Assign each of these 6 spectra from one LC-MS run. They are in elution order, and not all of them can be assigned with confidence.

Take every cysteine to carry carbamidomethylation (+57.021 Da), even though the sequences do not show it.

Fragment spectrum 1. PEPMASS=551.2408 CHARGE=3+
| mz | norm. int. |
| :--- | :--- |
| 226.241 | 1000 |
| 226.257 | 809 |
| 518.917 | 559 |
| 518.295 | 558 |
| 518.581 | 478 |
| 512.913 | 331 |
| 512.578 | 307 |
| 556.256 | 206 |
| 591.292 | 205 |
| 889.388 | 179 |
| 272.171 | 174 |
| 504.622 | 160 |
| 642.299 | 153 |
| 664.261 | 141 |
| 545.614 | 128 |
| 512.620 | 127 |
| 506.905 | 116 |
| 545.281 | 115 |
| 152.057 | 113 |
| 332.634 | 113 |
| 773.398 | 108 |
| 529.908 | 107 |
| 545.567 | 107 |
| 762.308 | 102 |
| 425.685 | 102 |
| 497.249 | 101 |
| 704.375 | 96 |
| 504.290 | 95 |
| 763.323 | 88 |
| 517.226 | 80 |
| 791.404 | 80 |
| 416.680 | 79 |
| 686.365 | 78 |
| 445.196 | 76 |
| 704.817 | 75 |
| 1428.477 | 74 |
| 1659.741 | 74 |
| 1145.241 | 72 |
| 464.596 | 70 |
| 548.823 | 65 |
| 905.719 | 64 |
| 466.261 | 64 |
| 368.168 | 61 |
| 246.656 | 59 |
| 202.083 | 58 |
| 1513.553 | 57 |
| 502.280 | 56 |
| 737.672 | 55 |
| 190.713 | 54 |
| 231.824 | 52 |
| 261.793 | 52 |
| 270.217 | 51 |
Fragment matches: {"y7": 889.388, "y7++": 445.196, "y13++": 762.308, "b5": 517.226, "b6 +M[+15.9949]": 664.261, "b6++": 332.634, "b7 +V": 763.323, "b8++ +S": 425.685, "y5-H3PO4": 591.292, "y6-H3PO4": 704.375, "y7-H3PO4": 791.404, "b8-H2O++": 416.680, "precursor-H3PO4+++": 518.581, "precursor-CH4SO+++": 529.908, "precursor-NH3+++": 545.567, "precursor-H3PO4+++ M+1": 518.917}
Sequence: KSEGDM[+15.9949]VSLSS[+79.9663]CKK - weak, 55%; alternatively KSEGDM[+15.9949]VSLS[+79.9663]SCKK - very weak, 30%; alternatively other - very weak, 15%
The fragments leave the site open.
Neutral mass: 1650.701 Da

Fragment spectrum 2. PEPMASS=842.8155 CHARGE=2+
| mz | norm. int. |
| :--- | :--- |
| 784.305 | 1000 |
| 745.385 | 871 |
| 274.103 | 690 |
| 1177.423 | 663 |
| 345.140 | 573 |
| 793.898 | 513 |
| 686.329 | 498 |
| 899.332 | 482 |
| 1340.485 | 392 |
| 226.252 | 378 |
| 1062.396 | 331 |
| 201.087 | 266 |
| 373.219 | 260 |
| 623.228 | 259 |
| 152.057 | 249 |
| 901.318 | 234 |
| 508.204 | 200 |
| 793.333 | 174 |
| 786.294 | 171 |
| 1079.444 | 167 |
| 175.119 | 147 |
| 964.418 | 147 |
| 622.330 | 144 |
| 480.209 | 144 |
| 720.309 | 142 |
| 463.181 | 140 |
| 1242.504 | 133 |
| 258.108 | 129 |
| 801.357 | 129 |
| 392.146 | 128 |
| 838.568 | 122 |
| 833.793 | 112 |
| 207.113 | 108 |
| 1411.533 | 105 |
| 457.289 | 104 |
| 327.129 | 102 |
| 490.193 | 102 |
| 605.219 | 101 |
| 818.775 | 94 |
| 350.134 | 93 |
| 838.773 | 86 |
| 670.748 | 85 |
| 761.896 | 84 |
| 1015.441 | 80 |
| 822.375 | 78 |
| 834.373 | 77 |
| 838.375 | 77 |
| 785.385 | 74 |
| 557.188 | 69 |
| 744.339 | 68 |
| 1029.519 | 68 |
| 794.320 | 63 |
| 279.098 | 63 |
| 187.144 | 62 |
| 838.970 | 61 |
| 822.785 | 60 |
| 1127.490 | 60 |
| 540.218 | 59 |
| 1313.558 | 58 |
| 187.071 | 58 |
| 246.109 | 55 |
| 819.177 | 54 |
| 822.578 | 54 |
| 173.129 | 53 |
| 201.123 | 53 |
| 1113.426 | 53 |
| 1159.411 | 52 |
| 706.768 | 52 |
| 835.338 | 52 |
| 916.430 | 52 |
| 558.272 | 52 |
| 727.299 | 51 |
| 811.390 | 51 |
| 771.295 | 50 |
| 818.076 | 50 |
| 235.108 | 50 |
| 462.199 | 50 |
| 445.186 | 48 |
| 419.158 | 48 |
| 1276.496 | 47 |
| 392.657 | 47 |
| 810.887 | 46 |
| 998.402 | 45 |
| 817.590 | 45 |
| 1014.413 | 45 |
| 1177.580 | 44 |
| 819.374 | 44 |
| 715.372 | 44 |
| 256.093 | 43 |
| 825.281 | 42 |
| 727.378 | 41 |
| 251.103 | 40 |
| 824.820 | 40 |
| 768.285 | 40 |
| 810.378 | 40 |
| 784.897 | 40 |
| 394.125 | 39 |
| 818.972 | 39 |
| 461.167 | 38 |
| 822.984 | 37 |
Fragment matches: {"y1 +R": 175.119, "y3 +PT": 373.219, "y4 +S[+79.9663]": 540.218, "y6 +PM[+15.9949]": 784.305, "y7 +D": 899.332, "y8 +Y": 1062.396, "y9 +D": 1177.423, "y10 +Y": 1340.485, "y10++": 670.748, "y11 +A": 1411.533, "b3 +SGE": 274.103, "b4 +A": 345.140, "b5 +Y": 508.204, "b6 +D": 623.228, "b7 +Y": 786.294, "b8 +D": 901.318, "y6-H3PO4": 686.329, "y6-CH4SO": 720.309, "y7-H3PO4": 801.357, "y7-CH4SO": 835.338, "y8-H3PO4": 964.418, "y8-CH4SO": 998.402, "y9-H3PO4": 1079.444, "y9-CH4SO": 1113.426, "y9-H2O": 1159.411, "y10-H3PO4": 1242.504, "y11-H3PO4": 1313.558, "b3-H2O": 256.093, "b4-H2O": 327.129, "b5-H2O": 490.193, "b6-H2O": 605.219, "b7-H2O": 768.285, "a3": 246.109, "a5": 480.209, "int. GE": 187.071, "int. EA": 201.087, "int. AY-CO": 207.113, "int. AY": 235.108, "int. YD-CO": 251.103, "int. GEA": 258.108, "int. YD": 279.098, "int. AYD": 350.134, "int. DYD": 394.125, "int. YDYD": 557.188}
Sequence: SGEAYDYDPM[+15.9949]S[+79.9663]PTR - very strong, 99%
Mods: oxidation on M10 and phosphorylation on S11 | Precursor error: +2.4 ppm | Neutral mass: 1683.616 Da

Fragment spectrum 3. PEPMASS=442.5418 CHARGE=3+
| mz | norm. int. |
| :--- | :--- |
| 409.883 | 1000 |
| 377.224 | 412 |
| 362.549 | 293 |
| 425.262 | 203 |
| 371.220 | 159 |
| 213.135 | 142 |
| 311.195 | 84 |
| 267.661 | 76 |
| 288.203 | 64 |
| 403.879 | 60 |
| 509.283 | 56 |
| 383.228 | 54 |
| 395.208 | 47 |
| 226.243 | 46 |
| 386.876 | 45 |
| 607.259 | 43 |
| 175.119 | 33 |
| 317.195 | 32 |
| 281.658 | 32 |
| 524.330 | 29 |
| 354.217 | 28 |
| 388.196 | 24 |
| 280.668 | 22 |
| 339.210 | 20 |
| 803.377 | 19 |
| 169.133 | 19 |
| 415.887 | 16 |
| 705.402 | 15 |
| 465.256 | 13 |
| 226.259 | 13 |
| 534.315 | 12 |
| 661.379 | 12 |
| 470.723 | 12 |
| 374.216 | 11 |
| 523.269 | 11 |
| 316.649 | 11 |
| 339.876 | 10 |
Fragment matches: {"y1 +R": 175.119, "y2 +L": 288.203, "y3 +H": 425.262, "y3++": 213.135, "y4 +V": 524.330, "y5++ +P": 311.195, "y8++ +RTS[+79.9663]": 523.269, "y9+++ +L": 386.876, "b3-H3PO4": 339.210, "b5-H3PO4": 607.259, "b7-H3PO4": 803.377, "b8-H3PO4++": 470.723, "precursor-H3PO4+++": 409.883}
Sequence: S[+79.9663]LRTS[+79.9663]PVHLR - moderate, 80%; alternatively S[+79.9663]LRT[+79.9663]SPVHLR - very weak, 15%
The fragments leave the site open.
Neutral mass: 1324.604 Da

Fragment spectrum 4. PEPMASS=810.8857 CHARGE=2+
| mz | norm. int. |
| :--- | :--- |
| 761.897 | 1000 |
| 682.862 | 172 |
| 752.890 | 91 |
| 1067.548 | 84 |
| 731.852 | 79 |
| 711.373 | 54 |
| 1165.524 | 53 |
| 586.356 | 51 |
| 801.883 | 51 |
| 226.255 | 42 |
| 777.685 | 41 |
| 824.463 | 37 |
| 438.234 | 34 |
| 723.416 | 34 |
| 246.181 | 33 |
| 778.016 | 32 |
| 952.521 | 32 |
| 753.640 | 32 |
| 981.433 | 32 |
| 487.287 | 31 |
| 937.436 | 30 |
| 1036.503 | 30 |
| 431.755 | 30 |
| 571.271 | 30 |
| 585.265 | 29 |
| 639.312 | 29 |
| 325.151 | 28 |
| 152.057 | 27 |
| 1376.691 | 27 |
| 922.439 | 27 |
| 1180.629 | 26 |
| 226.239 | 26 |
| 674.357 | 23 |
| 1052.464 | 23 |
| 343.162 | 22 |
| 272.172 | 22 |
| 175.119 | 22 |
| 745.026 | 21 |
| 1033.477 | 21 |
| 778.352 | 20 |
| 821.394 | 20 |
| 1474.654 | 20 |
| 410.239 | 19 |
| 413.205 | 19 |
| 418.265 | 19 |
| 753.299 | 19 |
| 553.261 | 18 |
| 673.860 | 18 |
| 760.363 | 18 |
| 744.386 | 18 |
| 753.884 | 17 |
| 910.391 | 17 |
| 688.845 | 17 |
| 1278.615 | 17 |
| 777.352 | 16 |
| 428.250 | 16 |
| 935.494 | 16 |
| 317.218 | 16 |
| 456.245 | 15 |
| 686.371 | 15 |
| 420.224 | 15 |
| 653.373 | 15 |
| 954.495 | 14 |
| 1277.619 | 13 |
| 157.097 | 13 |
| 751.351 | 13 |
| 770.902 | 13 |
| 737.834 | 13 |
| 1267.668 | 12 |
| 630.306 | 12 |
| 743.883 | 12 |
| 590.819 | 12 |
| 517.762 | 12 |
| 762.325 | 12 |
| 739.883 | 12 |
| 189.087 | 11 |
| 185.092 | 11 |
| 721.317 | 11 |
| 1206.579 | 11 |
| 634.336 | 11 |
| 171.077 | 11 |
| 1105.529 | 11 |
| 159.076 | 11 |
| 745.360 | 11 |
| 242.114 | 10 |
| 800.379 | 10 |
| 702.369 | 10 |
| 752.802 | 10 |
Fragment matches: {"y2 +VK": 246.181, "y3 +A": 317.218, "y4 +T": 418.265, "y5 +S[+79.9663]": 585.265, "y7 +HV": 821.394, "y8 +T": 922.439, "y10 +DQ": 1165.524, "y11 +L": 1278.615, "y13++ +PS": 731.852, "y14++ +G": 760.363, "b2 +TG": 159.076, "b4 +PS": 343.162, "b5 +L": 456.245, "b6 +D": 571.271, "b8 +QT": 800.379, "b9 +H": 937.436, "b10 +V": 1036.503, "b14": 1474.654, "b14++": 737.834, "y5-H3PO4": 487.287, "y6-H3PO4": 586.356, "y7-H3PO4": 723.416, "y8-H3PO4": 824.463, "y9-H3PO4": 952.521, "y9-NH3": 1033.477, "y10-H3PO4": 1067.548, "y11-H3PO4": 1180.629, "y11-H3PO4++": 590.819, "y12-H3PO4": 1267.668, "y12-H3PO4++": 634.336, "y13-H3PO4++": 682.862, "y14-H3PO4++": 711.373, "y14-H2O++": 751.351, "b4-H2O": 325.151, "b5-H2O": 438.234, "b6-H2O": 553.261, "b11-H3PO4": 1105.529, "b12-H3PO4": 1206.579, "b13-H3PO4": 1277.619, "b13-H3PO4++": 639.312, "b14-H3PO4": 1376.691, "b14-H3PO4++": 688.845, "a5": 428.250, "precursor-H3PO4++": 761.897, "precursor-H2O++": 801.883, "int. PS-CO": 157.097, "int. PS": 185.092, "int. GPS": 242.114, "int. PSLD": 413.205}
Sequence: TGPSLDQTHVS[+79.9663]TAVK - strong, 90%; alternatively TGPSLDQTHVST[+79.9663]AVK - very weak, 10%
The fragments leave the site open.
Mods: phosphorylation on S11 | Precursor error: +0.8 ppm | Neutral mass: 1619.757 Da

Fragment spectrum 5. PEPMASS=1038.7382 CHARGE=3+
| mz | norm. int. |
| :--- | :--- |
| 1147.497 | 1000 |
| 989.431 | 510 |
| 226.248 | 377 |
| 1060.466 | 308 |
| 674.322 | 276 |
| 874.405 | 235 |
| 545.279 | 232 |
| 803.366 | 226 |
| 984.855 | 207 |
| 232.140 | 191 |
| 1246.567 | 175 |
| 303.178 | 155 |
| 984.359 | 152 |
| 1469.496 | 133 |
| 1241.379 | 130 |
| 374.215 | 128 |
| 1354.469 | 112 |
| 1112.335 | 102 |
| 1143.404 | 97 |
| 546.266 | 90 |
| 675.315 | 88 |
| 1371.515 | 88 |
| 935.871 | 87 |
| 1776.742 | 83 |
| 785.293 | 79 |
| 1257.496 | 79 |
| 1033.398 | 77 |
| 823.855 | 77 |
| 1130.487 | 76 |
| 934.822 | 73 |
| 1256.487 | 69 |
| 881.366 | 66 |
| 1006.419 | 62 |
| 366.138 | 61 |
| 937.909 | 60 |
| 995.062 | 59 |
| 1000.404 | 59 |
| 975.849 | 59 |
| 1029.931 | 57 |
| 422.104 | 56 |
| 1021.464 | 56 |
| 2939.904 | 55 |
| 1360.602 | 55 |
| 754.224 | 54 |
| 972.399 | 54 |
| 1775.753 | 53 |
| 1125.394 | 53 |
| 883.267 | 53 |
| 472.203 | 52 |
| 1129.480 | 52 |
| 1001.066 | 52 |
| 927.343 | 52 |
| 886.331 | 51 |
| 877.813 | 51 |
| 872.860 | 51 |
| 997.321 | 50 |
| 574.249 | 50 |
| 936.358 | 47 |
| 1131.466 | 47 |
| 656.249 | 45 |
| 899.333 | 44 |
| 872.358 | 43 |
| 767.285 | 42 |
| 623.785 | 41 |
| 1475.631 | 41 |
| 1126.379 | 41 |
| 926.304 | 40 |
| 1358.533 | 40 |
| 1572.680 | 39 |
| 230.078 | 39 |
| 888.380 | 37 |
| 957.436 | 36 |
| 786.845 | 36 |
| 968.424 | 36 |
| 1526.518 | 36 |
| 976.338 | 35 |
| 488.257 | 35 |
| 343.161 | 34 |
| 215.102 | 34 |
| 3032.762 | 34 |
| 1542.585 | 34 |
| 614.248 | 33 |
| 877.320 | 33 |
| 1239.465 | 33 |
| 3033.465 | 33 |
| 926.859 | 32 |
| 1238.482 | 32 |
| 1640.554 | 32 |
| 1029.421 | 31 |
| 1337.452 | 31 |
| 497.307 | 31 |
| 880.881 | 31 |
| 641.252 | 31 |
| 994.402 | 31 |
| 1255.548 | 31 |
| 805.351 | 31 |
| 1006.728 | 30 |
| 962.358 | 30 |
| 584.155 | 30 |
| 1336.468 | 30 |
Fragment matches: {"y2 +GR": 232.140, "y3 +A": 303.178, "y4 +A": 374.215, "y5 +N": 488.257, "y6 +G": 545.279, "y7 +E": 674.322, "y8 +E": 803.366, "y9 +A": 874.405, "y10 +D": 989.431, "y11 +A": 1060.466, "y12 +S": 1147.497, "y12++": 574.249, "y13 +V": 1246.567, "y13++": 623.785, "y14 +N": 1360.602, "y18++": 880.881, "b4": 343.161, "b5 +E": 472.203, "b7 +S[+79.9663]D": 754.224, "b8 +E": 883.267, "b9 +N": 997.321, "b10 +D": 1112.335, "b11 +E": 1241.379, "b12 +L": 1354.469, "b13 +D": 1469.496, "b14 +G": 1526.518, "b15 +N": 1640.554, "y10-NH3": 972.399, "y12-H2O": 1129.480, "y18-NH3++": 872.358, "b7-H3PO4": 656.249, "b8-H3PO4": 785.293, "b9-H3PO4": 899.333, "b11-H3PO4": 1143.404, "b12-H3PO4": 1256.487, "b12-H2O": 1336.468, "b12-NH3": 1337.452, "b13-H3PO4": 1371.515, "b15-H3PO4": 1542.585, "int. ND": 230.078, "y18-NH3++ M+1": 872.860, "b12-H3PO4 M+1": 1257.496}
Sequence: IGGDES[+79.9663]DENDELDGNNNVSADAEEGNAAGR - very strong, 99%
Mods: phosphorylation on S6 | Precursor error: -1.3 ppm | Neutral mass: 3113.193 Da

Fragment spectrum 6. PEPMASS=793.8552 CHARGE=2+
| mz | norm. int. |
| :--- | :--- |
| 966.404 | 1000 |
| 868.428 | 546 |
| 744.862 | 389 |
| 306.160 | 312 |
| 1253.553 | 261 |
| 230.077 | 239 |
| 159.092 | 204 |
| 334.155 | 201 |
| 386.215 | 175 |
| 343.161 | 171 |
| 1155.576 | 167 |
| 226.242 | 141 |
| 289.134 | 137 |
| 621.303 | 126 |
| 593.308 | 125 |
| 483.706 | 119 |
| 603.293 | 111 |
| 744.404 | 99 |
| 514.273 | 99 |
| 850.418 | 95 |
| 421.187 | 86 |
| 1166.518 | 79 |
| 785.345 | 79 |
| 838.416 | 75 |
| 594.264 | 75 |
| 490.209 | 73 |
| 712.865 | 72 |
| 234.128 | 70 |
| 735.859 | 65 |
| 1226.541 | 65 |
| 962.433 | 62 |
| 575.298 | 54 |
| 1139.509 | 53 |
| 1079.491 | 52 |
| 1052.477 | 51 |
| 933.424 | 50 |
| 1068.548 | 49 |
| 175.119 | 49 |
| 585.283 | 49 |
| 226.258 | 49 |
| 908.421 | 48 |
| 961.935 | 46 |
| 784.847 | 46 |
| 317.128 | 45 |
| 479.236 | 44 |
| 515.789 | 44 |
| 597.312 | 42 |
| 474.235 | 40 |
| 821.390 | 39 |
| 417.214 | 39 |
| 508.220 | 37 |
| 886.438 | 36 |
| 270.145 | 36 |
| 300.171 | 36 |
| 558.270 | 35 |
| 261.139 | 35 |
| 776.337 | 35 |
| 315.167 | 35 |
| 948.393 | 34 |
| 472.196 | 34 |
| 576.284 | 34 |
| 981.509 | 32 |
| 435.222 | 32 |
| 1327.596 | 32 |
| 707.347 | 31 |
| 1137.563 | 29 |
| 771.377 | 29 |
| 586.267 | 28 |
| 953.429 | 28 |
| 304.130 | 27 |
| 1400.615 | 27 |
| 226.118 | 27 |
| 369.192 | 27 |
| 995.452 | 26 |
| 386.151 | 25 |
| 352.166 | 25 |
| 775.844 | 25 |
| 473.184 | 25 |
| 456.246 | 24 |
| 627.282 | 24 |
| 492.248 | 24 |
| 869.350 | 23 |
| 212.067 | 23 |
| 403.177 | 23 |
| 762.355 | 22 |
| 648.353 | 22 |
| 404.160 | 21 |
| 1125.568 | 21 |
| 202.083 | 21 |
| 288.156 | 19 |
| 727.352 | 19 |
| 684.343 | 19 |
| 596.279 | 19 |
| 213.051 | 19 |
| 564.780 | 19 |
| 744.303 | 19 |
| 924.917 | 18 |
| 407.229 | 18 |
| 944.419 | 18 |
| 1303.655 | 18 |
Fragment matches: {"y1 +R": 175.119, "y3 +PN": 386.215, "y4 +Q": 514.273, "y7 +SST[+79.9663]": 869.350, "y8 +P": 966.404, "y8++": 483.706, "y9 +L": 1079.491, "y10 +S": 1166.518, "y11 +S": 1253.553, "y11++": 627.282, "y12 +F": 1400.615, "b2 +WF": 334.155, "b3 +S": 421.187, "b4 +S": 508.220, "b5 +L": 621.303, "y3-NH3": 369.192, "y5-H3PO4": 597.312, "y6-H3PO4": 684.343, "y7-H3PO4": 771.377, "y8-H3PO4": 868.428, "y8-H2O": 948.393, "y9-H3PO4": 981.509, "y10-H3PO4": 1068.548, "y11-H3PO4": 1155.576, "b3-H2O": 403.177, "b4-H2O": 490.209, "b5-H2O": 603.293, "a2": 306.160, "a5": 593.308, "precursor-H3PO4++": 744.862, "precursor-H2O++": 784.847, "precursor-NH3++": 785.345, "int. QP": 226.118, "int. SSL-H2O": 270.145, "int. SSL": 288.156, "int. FSSL": 435.222, "W immonium": 159.092}
Sequence: WFSSLPSST[+79.9663]QPNR - moderate, 80%; alternatively WFSSLPSS[+79.9663]TQPNR - very weak, 15%
The fragments leave the site open.
Neutral mass: 1585.696 Da

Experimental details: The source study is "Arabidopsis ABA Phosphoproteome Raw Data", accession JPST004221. In terms of species, the sample is from Arabidopsis thaliana. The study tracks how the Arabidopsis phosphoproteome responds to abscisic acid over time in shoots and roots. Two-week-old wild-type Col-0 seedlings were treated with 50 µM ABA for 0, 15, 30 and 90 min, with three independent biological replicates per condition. The proteins had been digested by trypsin. Mass spectrometer Q Exactive, fragmentation HCD.